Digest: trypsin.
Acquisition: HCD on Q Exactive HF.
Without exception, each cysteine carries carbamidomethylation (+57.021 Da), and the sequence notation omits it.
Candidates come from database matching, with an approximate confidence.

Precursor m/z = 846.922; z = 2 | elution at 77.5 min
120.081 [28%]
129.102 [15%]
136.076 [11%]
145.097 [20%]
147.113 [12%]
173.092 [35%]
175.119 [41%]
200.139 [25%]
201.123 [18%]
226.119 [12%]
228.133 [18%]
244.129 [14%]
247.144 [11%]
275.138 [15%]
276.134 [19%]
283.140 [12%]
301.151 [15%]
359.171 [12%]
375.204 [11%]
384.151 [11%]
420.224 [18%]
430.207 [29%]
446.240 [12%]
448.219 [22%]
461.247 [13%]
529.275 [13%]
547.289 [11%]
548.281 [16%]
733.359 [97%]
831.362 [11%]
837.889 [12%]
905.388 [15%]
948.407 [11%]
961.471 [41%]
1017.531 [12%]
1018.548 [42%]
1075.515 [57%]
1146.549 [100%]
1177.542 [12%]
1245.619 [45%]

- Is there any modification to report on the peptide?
  Nope.

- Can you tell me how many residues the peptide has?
  Peptide length = 17 residues.

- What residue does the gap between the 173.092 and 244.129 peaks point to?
  The interval measures 71.037 and matches alanine (A), residue mass 71.037.

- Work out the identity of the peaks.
  175.12 → y1 +R
461.25 → y4 +TNA
548.28 → y5 +S
733.36 → y7 +GQ
961.47 → y9 +ID
1075.52 → y10 +N
1146.55 → y11 +A
1245.62 → y12 +V
173.09 → b2 +TA
244.13 → b3 +A
301.15 → b4 +G
448.22 → b5 +F
547.29 → b6 +V
831.36 → y8-NH3
226.12 → b3-H2O
283.14 → b4-H2O
430.21 → b5-H2O
529.28 → b6-H2O
145.10 → a2
420.22 → a5
200.14 → int. NI-CO
228.13 → int. NI
247.14 → int. FV
276.13 → int. AGF
375.20 → int. AGFV
120.08 → imm. F

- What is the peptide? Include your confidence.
  TAAGFVANIDGQSTNAR
Confidence: almost certain, 99%